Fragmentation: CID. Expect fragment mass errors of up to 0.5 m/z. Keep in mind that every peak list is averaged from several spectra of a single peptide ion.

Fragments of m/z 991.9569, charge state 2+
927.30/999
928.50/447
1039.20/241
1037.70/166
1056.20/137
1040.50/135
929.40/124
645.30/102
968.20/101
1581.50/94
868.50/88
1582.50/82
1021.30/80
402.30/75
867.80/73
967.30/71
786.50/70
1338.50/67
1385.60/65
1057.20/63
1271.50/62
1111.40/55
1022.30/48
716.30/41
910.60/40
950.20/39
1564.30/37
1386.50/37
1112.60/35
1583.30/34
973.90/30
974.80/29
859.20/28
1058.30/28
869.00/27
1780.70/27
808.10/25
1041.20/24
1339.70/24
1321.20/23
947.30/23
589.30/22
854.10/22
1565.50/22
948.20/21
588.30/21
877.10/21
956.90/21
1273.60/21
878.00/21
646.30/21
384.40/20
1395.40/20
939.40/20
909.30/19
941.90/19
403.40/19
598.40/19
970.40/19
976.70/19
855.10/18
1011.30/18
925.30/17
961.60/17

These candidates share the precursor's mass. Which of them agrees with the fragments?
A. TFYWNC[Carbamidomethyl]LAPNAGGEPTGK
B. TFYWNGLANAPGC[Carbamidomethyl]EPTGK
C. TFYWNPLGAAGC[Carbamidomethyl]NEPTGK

Select A (TFYWNC[Carbamidomethyl]LAPNAGGEPTGK).

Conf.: 98%
Annotation: 402.30: y4 | 403.40: y4 M+1 | 588.30: y6 | 645.30: y7 | 646.30: y7 M+1 | 716.30: y8 | 786.50: y15 2+ | 854.10: b6-H2O | 867.80: y16 2+ | 909.30: y10-H2O | 927.30: y10 | 967.30: b7-H2O | 968.20: b7-NH3 | 1039.20: b8-NH3 | 1056.20: b8 | 1057.20: b8 M+1 | 1111.40: y12 | 1112.60: y12 M+1 | 1271.50: y13 | 1338.50: b11 | 1339.70: b11 M+1 | 1385.60: y14 | 1386.50: y14 M+1 | 1395.40: b12 | 1581.50: b14 | 1582.50: b14 M+1